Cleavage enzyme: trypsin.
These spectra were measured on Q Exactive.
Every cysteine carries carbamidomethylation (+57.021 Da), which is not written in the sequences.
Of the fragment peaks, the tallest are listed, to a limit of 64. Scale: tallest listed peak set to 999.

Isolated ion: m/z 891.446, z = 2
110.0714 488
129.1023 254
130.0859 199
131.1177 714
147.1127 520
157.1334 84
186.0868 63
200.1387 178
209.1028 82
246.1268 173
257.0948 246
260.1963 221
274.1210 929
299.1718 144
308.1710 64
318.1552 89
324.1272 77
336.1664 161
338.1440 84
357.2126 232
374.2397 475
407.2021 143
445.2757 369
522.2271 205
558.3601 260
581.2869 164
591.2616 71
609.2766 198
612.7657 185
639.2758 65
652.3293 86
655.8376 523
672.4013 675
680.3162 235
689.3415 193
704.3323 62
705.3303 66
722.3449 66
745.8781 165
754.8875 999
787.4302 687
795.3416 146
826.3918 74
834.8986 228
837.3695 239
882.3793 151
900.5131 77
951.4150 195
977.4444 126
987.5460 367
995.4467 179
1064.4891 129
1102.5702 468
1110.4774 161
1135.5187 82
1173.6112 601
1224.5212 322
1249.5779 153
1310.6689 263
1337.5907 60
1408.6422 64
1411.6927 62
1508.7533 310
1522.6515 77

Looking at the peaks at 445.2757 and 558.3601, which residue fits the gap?
A residue mass of 113.0841, that of leucine or isoleucine (L/I), matches the observed gap of 113.0844.

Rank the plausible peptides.
LCPTHADSLN(deam)NLANIK, probability 0.95

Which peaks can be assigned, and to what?
* 110.0714 = immonium H
* 129.1023 = y1-H2O
* 130.0859 = y1-NH3
* 147.1127 = y1
* 186.0868 = internal AN
* 209.1028 = internal HA
* 246.1268 = a2
* 260.1963 = y2
* 274.1210 = b2
* 299.1718 = internal NLA
* 318.1552 = internal PTH-H2O
* 324.1272 = internal HAD
* 336.1664 = internal PTH
* 357.2126 = y3-NH3
* 374.2397 = y3
* 407.2021 = internal PTHA
* 445.2757 = y4
* 522.2271 = internal PTHAD
* 558.3601 = y5
* 581.2869 = a5
* 591.2616 = b5-H2O
* 609.2766 = b5
* 612.7657 = b11++
* 655.8376 = y12++
* 672.4013 = y6
* 680.3162 = b6
* 745.8781 = y14-H2O++
* 754.8875 = y14++
* 787.4302 = y7
* 795.3416 = b7
* 826.3918 = y15-NH3++
* 834.8986 = y15++
* 882.3793 = b8
* 900.5131 = y8
* 977.4444 = b9-H2O
* 987.5460 = y9
* 995.4467 = b9
* 1102.5702 = y10
* 1110.4774 = b10
* 1173.6112 = y11
* 1224.5212 = b11
* 1310.6689 = y12
* 1337.5907 = b12
* 1408.6422 = b13
* 1411.6927 = y13
* 1508.7533 = y14

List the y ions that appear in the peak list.
y1, y2, y3, y4, y5, y6, y7, y8, y9, y10, y11, y12, y13, y14 and y15.

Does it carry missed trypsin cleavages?
No missed sites.

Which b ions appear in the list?
b2, b5, b6, b7, b8, b9, b10, b11, b12 and b13.